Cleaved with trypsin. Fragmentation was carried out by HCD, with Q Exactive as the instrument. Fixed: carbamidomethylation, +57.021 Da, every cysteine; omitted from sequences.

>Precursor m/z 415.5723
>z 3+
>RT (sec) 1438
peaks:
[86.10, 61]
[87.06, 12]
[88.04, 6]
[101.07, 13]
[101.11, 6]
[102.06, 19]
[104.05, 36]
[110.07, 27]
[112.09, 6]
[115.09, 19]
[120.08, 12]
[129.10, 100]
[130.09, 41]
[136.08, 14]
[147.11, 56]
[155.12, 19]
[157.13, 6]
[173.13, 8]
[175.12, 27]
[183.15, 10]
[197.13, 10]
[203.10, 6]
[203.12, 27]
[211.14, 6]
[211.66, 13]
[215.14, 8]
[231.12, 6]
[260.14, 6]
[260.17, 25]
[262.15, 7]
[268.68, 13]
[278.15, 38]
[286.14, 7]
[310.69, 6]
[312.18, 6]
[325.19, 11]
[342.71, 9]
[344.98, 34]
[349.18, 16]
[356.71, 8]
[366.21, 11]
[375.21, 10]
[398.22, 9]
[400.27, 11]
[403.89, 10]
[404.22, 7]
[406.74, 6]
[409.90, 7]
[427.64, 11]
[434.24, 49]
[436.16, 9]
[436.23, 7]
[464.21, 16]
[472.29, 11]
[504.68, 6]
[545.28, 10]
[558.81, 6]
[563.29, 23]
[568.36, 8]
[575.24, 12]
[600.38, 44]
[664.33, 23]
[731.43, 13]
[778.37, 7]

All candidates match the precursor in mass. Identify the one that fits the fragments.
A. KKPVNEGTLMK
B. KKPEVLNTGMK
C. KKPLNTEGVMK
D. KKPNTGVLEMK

C
Matches (b and y ions) = 4 for A, 4 for B, 8 for C and 4 for D.

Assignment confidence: almost certain
Identified fragments:
- y1, 147.11
- y2, 278.15
- y4, 434.24
- y5, 563.29
- y6, 664.33
- y7, 778.37
- y10 2+, 558.81
- b2 2+, 129.10
- y1-NH3, 130.09
- y2-H2O, 260.14
- y5-H2O, 545.28
- a1, 101.11
- precursor-NH3 3+, 409.90
- int PL-CO, 183.15
- int VM-CO, 203.12
- int PL, 211.14
- int VM, 231.12
- int EGV, 286.14
- int PLN, 325.19
- imm(L/I), 86.10
- imm(N), 87.06
- imm(E), 102.06
- imm(M), 104.05